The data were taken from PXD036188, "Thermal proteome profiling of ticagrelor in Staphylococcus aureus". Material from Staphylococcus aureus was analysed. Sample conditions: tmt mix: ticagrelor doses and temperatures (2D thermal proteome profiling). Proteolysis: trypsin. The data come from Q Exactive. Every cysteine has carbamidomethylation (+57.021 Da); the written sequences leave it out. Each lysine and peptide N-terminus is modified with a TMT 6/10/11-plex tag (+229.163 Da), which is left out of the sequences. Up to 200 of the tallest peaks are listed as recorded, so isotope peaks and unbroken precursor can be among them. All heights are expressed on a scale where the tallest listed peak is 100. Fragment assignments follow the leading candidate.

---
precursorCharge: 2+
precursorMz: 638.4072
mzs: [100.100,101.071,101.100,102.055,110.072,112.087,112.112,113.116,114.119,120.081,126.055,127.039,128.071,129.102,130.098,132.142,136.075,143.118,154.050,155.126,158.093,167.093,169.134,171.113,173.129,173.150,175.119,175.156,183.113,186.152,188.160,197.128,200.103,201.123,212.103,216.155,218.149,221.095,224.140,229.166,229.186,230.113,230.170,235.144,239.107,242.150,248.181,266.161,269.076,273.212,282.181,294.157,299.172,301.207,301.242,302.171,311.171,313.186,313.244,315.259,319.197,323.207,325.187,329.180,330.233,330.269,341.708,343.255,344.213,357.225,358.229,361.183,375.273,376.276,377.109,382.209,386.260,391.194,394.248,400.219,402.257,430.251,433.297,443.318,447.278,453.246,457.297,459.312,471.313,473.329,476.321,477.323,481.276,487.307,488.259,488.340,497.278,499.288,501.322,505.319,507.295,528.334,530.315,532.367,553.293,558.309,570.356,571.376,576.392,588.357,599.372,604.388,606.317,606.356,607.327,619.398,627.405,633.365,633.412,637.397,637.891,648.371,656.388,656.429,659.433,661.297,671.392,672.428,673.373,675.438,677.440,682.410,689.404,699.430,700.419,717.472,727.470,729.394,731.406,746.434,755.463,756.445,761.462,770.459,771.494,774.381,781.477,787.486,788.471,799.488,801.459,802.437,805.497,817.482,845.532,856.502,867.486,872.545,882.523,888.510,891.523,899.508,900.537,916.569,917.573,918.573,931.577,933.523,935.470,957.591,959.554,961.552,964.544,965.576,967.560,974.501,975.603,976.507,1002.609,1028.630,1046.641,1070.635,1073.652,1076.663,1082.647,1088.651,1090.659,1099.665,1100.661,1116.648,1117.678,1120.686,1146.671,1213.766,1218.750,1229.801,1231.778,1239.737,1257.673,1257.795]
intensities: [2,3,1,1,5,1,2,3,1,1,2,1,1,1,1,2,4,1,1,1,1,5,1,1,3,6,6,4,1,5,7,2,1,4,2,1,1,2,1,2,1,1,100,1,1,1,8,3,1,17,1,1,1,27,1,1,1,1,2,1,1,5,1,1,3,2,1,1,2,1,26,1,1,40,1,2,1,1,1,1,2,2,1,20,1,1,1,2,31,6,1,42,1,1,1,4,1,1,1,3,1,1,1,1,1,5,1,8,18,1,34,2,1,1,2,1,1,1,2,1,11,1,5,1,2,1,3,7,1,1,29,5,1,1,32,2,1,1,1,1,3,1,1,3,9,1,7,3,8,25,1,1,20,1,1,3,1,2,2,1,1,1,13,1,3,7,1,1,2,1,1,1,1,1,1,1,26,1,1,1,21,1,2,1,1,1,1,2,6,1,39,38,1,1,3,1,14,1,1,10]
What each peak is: 376.276 y1; 477.323 y2; 576.392 y3; 677.440 y4; 805.497 y5; 975.603 y7; 301.207 b1; 358.229 b2; 471.313 b3; 599.372 b4; 700.419 b5; 799.488 b6; 900.537 b7; 459.312 y2-18; 659.433 y4-18; 787.486 y5-18; 788.471 y5-17; 394.248 y5-18^2; 957.591 y7-18; 682.410 b5-18; 781.477 b6-18; 882.523 b7-18; 273.212 a1; 330.233 a2; 443.318 a3; 571.376 a4; 672.428 a5; 771.494 a6; 872.545 a7; 143.118 int(GL-28); 171.113 int(GL); 173.129 int(TV-28); 183.113 int(TV-18); 201.123 int(TV); 212.103 int(QT-18); 230.113 int(QT); 242.150 int(LQ); 299.172 int(GLQ); 302.171 int(TVT); 311.171 int(QTV-18); 329.180 int(QTV); 400.219 int(GLQT); 101.071 imm(Q); 230.170 whole tag
Candidate: AGLQTVTK
Confidence in the match: 99%
Calculated monoisotopic mass: 1274.7964 Da; Precursor mass error: +2.7 ppm; Protein: Type II NADH:quinone oxidoreductase (SAV0941, Q99VE0); Residues: 16-23; Taxon: Staphylococcus aureus; Measured neutral mass: 1274.800 Da; Residues whose order the peaks leave open: none